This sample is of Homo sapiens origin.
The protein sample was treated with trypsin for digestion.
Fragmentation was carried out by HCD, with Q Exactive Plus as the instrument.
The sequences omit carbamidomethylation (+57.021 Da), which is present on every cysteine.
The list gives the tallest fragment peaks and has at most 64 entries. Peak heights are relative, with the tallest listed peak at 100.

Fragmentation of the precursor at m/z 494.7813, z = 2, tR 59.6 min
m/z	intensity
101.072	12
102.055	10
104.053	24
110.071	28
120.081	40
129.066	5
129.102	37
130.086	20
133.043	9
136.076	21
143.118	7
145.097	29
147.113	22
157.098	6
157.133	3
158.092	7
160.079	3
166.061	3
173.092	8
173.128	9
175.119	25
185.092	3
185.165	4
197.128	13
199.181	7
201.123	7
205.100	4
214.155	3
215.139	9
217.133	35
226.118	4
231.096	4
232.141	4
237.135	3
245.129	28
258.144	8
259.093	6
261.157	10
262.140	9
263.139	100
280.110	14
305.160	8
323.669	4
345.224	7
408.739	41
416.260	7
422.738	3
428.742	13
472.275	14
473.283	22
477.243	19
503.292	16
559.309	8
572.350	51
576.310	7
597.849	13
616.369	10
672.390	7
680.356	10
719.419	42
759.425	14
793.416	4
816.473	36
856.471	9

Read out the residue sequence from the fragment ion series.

Given a precursor m/z of 494.7813 and a charge of 2+, the neutral mass equals 987.548 Da.

y ladder, read from the C-terminal end, beginning with water plus a proton (19.018):
y1 175.119: +156.101 = R
y2 232.141: +57.022 = G
y3 345.224: +113.083 = L/I
y4 473.283: +128.059 = Q
y5 572.350: +99.067 = V
y6 719.419: +147.069 = F
y7 816.473: +97.054 = P
MH+ minus the last y ion: 172.08 = possibly A + T (order not shown)

Partial sequence: {172.08}PFVQLGR. Read L as L or I.

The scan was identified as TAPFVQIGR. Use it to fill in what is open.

Gap 172.08 -> TA (172.085)
The peptide's calculated mass is 987.550 Da.

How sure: 99%
Peaks accounted for:
imm. Q	101.072
imm. F	120.081
a2	145.097
y1-NH3	158.092
b2	173.092
y1	175.119
y2	232.141
y3	345.224
y7++	408.739
y4	473.283
y5	572.350
y6	719.419
y7	816.473